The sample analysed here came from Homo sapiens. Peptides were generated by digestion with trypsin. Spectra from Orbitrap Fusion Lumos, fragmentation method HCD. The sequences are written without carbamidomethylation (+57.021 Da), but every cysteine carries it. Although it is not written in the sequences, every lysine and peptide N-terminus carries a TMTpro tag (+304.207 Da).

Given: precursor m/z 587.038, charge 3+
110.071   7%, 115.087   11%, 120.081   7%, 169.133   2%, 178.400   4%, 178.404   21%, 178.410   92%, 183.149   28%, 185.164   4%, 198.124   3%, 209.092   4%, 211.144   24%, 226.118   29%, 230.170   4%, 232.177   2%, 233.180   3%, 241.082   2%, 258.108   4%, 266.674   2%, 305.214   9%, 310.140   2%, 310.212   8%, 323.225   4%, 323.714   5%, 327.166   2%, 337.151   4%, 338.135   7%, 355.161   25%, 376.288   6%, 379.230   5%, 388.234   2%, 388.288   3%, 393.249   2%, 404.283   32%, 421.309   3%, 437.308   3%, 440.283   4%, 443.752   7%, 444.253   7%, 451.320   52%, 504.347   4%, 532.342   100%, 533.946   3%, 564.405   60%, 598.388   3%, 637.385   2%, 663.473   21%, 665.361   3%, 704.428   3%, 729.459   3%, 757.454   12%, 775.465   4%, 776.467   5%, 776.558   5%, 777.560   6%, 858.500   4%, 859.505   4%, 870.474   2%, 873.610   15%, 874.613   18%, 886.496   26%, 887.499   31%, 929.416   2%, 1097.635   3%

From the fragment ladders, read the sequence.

Precursor (3+) at m/z 587.038: neutral mass 1758.092 Da.

y ions read from the C-terminal end; the starting point is water plus a proton (19.018):
y1 451.320: +432.302 = K(+304.21)
y2 564.405: +113.085 = L/I
y3 663.473: +99.068 = V
y4 776.558: +113.085 = L/I
y5 873.610: +97.052 = P
Gap between the last y ion and the whole peptide (MH+): 885.49 = an unread stretch

With a proton (1.007) as the starting point, the b ladder from the N-terminus reads:
b1 404.283: +403.276 = V with the terminal +304.21
b2 532.342: +128.059 = Q
b4 757.454: +225.112 = a gap, perhaps P + Q
b5 886.496: +129.042 = E

That gives VQ{225.112}EPLVLK; these steps do not settle the rest. Mass does not tell L from I, so L stands for either.

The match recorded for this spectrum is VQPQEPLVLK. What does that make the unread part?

225.112 Da is PQ, whose residues add up to 225.111.
Total: 1758.090 Da calculated, 1758.092 Da from the precursor.

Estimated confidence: confident
Explained peaks: 183.149 PL-28 internal, 198.124 QP-28 internal, 211.144 PL internal, 226.118 QP internal, 258.108 QE internal, 305.214 intact tag, 310.212 PLV internal, 337.151 PQE-18 internal, 355.161 PQE internal, 376.288 a1, 404.283 b1, 437.308 y5(2+), 451.320 y1, 504.347 a2, 532.342 b2, 564.405 y2, 663.473 y3, 729.459 a4, 757.454 b4, 776.558 y4, 858.500 a5, 859.505 a5 M+1, 873.610 y5, 886.496 b5